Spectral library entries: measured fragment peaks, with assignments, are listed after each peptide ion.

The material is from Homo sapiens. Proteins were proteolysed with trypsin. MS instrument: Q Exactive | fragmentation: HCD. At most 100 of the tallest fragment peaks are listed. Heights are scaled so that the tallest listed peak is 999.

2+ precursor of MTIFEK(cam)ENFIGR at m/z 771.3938
Mz=129.102 | height=291
Mz=130.065 | height=164
Mz=132.956 | height=53
Mz=136.076 | height=437
Mz=141.066 | height=38
Mz=141.103 | height=74
Mz=143.118 | height=190 | annotation=IG-CO internal
Mz=147.113 | height=103
Mz=158.092 | height=40 | annotation=y1-NH3
Mz=159.077 | height=81
Mz=159.092 | height=261
Mz=160.079 | height=267
Mz=167.081 | height=44
Mz=169.097 | height=133
Mz=169.133 | height=98
Mz=171.113 | height=128 | annotation=IG internal
Mz=173.128 | height=55
Mz=175.119 | height=356 | annotation=y1
Mz=183.149 | height=90
Mz=184.108 | height=212
Mz=185.092 | height=47
Mz=186.123 | height=76
Mz=187.071 | height=132
Mz=187.088 | height=37
Mz=187.107 | height=39
Mz=187.144 | height=190 | annotation=TI-CO internal
Mz=197.128 | height=69 | annotation=TI-H2O internal
Mz=201.123 | height=161
Mz=203.121 | height=36
Mz=205.101 | height=307 | annotation=a2
Mz=211.144 | height=46
Mz=213.086 | height=44
Mz=215.085 | height=494 | annotation=b2-H2O
Mz=215.139 | height=146 | annotation=TI internal
Mz=229.118 | height=35
Mz=230.113 | height=40
Mz=232.140 | height=361 | annotation=y2
Mz=233.095 | height=554 | annotation=b2
Mz=233.165 | height=90 | annotation=IF-CO internal
Mz=243.133 | height=35
Mz=244.167 | height=36
Mz=249.099 | height=34
Mz=249.123 | height=37 | annotation=FE-CO internal
Mz=251.102 | height=36
Mz=256.202 | height=40
Mz=261.160 | height=102 | annotation=IF internal
Mz=264.134 | height=47
Mz=269.125 | height=87
Mz=277.118 | height=96 | annotation=FE internal
Mz=280.130 | height=40
Mz=300.156 | height=50
Mz=328.168 | height=572 | annotation=b3-H2O
Mz=338.182 | height=52
Mz=345.224 | height=146 | annotation=y3
Mz=346.182 | height=159 | annotation=b3
Mz=375.235 | height=95
Mz=398.167 | height=147
Mz=460.751 | height=139 | annotation=y7++
Mz=462.240 | height=41
Mz=492.294 | height=101 | annotation=y4
Mz=516.269 | height=39 | annotation=y8-H2O++
Mz=517.264 | height=35
Mz=525.270 | height=123 | annotation=y8++
Mz=577.301 | height=81
Mz=580.799 | height=41
Mz=590.297 | height=40 | annotation=y9-NH3++
Mz=598.806 | height=627 | annotation=y9++
Mz=606.338 | height=281 | annotation=y5
Mz=616.364 | height=39
Mz=639.348 | height=35
Mz=655.353 | height=332 | annotation=y10++
Mz=669.339 | height=83
Mz=703.352 | height=135
Mz=705.871 | height=150 | annotation=y11++
Mz=735.377 | height=499 | annotation=y6
Mz=742.349 | height=45
Mz=747.394 | height=36
Mz=748.880 | height=39
Mz=762.382 | height=126 | annotation=parent-H2O++
Mz=763.375 | height=45
Mz=776.395 | height=39
Mz=804.427 | height=45
Mz=824.393 | height=35
Mz=824.890 | height=95
Mz=891.469 | height=39
Mz=920.497 | height=549 | annotation=y7
Mz=936.449 | height=36 | annotation=b7
Mz=966.499 | height=50
Mz=967.465 | height=34
Mz=1016.524 | height=90
Mz=1031.522 | height=46 | annotation=y8-H2O
Mz=1032.519 | height=51 | annotation=y8-NH3
Mz=1033.503 | height=34
Mz=1038.492 | height=40
Mz=1049.540 | height=606 | annotation=y8
Mz=1179.558 | height=42 | annotation=b9-H2O
Mz=1196.608 | height=999 | annotation=y9
Mz=1309.704 | height=266
Mz=1310.688 | height=138
Mz=1410.732 | height=89 | annotation=y11
ID confidence: probable